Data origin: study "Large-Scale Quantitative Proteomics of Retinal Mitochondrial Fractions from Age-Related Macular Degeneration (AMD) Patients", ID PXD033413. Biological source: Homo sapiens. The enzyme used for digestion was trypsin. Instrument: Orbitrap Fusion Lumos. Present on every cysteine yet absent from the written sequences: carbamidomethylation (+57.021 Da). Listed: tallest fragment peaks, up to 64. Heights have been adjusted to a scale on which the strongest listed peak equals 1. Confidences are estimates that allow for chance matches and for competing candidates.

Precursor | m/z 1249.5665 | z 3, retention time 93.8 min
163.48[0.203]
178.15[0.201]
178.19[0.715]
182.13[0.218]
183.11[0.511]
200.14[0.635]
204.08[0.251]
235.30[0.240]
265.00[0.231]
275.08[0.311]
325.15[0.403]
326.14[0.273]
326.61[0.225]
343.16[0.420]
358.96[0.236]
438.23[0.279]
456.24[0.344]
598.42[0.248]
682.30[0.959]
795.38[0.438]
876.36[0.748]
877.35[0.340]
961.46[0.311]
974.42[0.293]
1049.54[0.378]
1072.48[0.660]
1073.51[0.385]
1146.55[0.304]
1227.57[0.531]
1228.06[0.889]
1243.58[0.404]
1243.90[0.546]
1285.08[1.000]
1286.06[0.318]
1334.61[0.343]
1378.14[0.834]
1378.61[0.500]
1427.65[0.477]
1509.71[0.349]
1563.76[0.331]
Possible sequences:
* QVDLCNYVSVNGATAHPHIEN[Ammonia-loss]DGTVYNIGNCFGK | speculative, 30%
Precursor neutral mass: 3745.678 Da
Fragment assignments: y24++ at 1285.08, y6+ at 682.30, y23++ at 1228.06, y26++ at 1378.14, b7-NH3+ at 876.36, y9+ at 1072.48, a2+ at 200.14, p-NH3+++ at 1243.90, y27++ at 1427.65, y7+ at 795.38, b3+ at 343.16, p-H2O+++ at 1243.58, b3-H2O+ at 325.15, b4+ at 456.24, y25++ at 1334.61, internal CN at 275.08, b8-H2O+ at 974.42, b4-H2O+ at 438.23, b3-NH3+ at 326.14